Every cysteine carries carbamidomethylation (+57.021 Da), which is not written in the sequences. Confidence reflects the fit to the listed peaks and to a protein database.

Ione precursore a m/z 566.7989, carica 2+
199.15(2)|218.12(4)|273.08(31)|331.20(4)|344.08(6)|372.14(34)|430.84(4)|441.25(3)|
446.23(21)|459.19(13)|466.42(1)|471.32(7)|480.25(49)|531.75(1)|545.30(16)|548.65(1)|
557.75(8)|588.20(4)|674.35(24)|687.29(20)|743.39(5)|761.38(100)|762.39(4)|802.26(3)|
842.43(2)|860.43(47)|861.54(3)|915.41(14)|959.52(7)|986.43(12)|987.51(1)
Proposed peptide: [+42.0106]-MVVSEVDIAK
How sure: very strong, 99%
Calculated monoisotopic mass: 1131.5846 Da
Precursor error: -1.2 ppm
Share of listed intensity explained: 99%
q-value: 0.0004
From protein: Interferon-induced GTP-binding protein Mx1 (MX1, P20591)
Protein positions: 1-10
Measured neutral mass: 1131.583 Da
Residues whose order the peaks leave open: none
Peak annotations:
| m/z | ion |
|---|---|
| 218.12 | y2 |
| 273.08 | b2 |
| 331.20 | y3 |
| 344.08 | a3 |
| 372.14 | b3 |
| 430.84 | y8^2 |
| 441.25 | b4-H2O |
| 446.23 | y4 |
| 459.19 | b4 |
| 471.32 | y9-H2O^2 |
| 480.25 | y9^2 |
| 545.30 | y5 |
| 557.75 | p-H2O^2 |
| 588.20 | b5 |
| 674.35 | y6 |
| 687.29 | b6 |
| 743.39 | y7-H2O |
| 761.38 | y7 |
| 762.39 | y7 iso1 |
| 802.26 | b7 |
| 842.43 | y8-H2O |
| 860.43 | y8 |
| 861.54 | y8 iso1 |
| 915.41 | b8 |
| 959.52 | y9 |
| 986.43 | b9 |
| 987.51 | b9 iso1 |

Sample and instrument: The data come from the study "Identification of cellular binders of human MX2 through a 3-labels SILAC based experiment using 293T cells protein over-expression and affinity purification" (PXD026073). Material from Homo sapiens was analysed. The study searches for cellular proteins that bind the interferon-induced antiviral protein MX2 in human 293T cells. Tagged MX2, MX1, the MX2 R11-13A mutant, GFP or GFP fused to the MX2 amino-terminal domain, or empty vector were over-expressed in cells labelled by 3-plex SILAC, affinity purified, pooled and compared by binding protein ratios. Sample details: strain: 293T; material: cell lysate; extract: streptavidin affinity purification. Enzymatic digestion was performed using trypsin. Measurements were performed with LTQ Orbitrap Velos as the instrument. Fragment m/z values are accurate only to about 0.5.